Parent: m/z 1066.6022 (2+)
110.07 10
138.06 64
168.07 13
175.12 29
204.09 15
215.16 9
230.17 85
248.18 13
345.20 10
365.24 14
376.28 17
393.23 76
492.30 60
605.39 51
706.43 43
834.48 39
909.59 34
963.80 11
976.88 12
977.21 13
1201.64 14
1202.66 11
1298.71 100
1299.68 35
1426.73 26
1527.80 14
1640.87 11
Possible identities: {"(+229.16)-YVLTQPPSVSVSLGQTAR": "90%"}
PTMs: a TMT 6/10/11-plex tag on the N-terminus; Formula: C92[13C]4H159N24[15N]O29; Calculated monoisotopic mass: 2131.1840 Da; Precursor mass error: +2.7 ppm; Explained intensity: 65%; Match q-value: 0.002; Source protein: Ig-like domain-containing protein (A0ABI7YVX6); Species: Felis catus; Termini: one end was not made by the enzyme
Fragment annotation: y1 (175.12), intact tag (230.17), a1 (365.24), b1 (393.23), b2 (492.30), b3 (605.39), b4 (706.43), b5 (834.48), y12 (1201.64), y13 (1298.71), y15 (1527.80), y16 (1640.87)

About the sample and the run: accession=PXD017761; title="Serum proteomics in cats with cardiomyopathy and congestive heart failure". Sample species: Felis catus. Sample conditions: material: serum. Digest: trypsin. Analysis was carried out on Q Exactive.